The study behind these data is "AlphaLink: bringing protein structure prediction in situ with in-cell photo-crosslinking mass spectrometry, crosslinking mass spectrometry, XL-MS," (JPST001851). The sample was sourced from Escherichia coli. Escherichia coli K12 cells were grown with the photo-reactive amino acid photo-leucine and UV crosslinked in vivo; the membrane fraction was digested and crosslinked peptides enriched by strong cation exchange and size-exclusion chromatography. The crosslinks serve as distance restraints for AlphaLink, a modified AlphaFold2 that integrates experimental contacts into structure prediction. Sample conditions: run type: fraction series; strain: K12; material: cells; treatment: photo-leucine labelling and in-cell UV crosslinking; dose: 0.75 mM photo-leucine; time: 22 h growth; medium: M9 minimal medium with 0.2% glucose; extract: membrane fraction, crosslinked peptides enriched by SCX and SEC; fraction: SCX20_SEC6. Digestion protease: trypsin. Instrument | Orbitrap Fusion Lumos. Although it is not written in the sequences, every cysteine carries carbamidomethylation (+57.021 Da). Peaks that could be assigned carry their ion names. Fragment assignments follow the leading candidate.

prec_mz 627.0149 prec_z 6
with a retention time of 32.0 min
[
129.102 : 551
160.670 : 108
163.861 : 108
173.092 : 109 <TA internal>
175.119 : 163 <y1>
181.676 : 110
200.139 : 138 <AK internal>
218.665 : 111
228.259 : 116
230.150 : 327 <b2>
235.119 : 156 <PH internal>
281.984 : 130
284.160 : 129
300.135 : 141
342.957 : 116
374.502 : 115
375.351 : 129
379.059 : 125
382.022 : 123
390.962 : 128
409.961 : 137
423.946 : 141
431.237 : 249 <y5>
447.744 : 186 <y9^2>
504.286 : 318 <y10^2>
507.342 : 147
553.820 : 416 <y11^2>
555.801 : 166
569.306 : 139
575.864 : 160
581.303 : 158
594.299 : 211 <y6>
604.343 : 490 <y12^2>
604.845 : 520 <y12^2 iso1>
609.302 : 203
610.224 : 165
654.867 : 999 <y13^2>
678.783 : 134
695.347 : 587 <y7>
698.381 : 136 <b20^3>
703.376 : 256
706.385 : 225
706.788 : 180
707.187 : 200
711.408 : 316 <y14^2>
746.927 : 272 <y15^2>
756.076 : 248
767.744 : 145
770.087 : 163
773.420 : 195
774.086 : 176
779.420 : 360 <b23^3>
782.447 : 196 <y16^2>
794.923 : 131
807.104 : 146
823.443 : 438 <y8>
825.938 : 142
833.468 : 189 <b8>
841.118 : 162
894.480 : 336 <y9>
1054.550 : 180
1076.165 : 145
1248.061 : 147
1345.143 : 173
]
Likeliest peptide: TKPHVNVGTIGHVDHGKTTLTAAITTVLAKTYGGAAR
Est. probability: 90%
Molecular formula: C165H274N50O50; Calculated monoisotopic mass: 3756.0435 Da; Error: +0.6 ppm; Protein match: Elongation factor Tu (tufA, P0A6N3); Residues: 9-45; Species: Escherichia coli; Precursor neutral mass: 3756.046 Da